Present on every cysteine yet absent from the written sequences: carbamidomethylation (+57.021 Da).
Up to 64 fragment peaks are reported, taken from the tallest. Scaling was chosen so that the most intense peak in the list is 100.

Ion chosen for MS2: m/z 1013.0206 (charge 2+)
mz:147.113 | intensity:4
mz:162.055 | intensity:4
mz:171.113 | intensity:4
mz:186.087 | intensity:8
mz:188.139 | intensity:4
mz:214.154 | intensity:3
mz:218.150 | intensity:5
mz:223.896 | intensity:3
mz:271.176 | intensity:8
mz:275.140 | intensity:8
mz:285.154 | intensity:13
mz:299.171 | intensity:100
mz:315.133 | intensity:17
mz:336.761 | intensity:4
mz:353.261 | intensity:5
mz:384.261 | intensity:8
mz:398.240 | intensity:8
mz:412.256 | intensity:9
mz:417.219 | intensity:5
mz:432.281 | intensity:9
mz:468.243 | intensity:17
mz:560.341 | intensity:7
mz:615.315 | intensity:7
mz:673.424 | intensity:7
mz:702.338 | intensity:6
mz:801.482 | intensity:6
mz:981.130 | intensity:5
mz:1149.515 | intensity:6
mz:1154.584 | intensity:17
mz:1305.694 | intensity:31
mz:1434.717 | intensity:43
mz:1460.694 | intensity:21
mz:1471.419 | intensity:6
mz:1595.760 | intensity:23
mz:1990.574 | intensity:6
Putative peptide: IGQIYEGTTNM[+15.9949]QLQTIAK [0.99]
Share of listed intensity explained: 46%; Bonds covered: 9 of 17; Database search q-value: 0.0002; Measured neutral mass: 2024.027 Da; Stretches of unproven order: I1-G2, Y5-M11, T15-I16
Annotation:
| m/z | ion |
|---|---|
| 147.113 | y1 |
| 171.113 | b2 |
| 186.087 | internal GQ |
| 218.150 | y2 |
| 271.176 | a3 |
| 299.171 | b3 |
| 384.261 | a4 |
| 412.256 | b4 |
| 432.281 | y4 |
| 560.341 | y5 |
| 673.424 | y6 |
| 801.482 | y7 |
| 1595.760 | y14-H2O |

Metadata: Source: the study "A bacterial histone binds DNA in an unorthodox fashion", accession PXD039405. Sample conditions: organism: Bdellovibrio bacteriovorus; material: cells; extract: whole cell extract; method: Q Exactive, HCD, 120 min gradient. The peptides result from digestion with trypsin. Fragmentation: HCD.